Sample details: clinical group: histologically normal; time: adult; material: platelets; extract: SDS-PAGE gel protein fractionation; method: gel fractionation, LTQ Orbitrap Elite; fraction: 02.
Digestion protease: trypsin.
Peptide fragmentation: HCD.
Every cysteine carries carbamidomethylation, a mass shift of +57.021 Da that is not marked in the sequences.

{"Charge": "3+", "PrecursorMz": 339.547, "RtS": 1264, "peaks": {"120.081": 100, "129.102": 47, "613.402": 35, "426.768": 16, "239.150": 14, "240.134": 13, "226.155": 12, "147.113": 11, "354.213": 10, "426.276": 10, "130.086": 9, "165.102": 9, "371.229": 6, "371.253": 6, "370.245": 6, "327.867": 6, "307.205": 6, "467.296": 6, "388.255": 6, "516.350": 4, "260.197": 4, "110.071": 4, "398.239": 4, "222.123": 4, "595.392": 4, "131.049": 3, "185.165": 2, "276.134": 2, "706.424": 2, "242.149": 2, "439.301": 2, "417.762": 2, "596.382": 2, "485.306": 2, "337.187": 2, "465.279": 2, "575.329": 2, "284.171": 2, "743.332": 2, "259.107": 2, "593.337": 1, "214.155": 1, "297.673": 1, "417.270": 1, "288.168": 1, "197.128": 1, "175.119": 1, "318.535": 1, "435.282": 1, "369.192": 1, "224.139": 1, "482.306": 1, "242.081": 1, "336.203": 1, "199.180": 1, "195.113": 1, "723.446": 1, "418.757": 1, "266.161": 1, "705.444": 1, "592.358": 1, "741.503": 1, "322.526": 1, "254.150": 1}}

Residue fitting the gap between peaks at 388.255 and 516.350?
The spacing of 128.095 matches lysine (K), whose residue mass is 128.095.

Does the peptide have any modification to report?
None to report.

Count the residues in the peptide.
8 residues.

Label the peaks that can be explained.
| m/z | ion |
|---|---|
| 120.081 | F immonium |
| 129.102 | y1-H2O |
| 613.402 | y5 |
| 426.768 | y7-NH3^2 |
| 226.155 | internal KP |
| 147.113 | y1 |
| 354.213 | internal QKP |
| 130.086 | y1-NH3 |
| 371.229 | y3-NH3 |
| 371.253 | y6^2 |
| 370.245 | y3-H2O |
| 307.205 | y5^2 |
| 467.296 | internal PKQL |
| 388.255 | y3 |
| 516.350 | y4 |
| 260.197 | y2 |
| 276.134 | b2 |
| 242.149 | internal QL |
| 259.107 | b2-NH3 |
| 214.155 | internal QL-CO |
| 435.282 | y7^2 |
| 482.306 | internal QKPK |
| 741.503 | y6 |

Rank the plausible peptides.
FQKPKQLK [99%]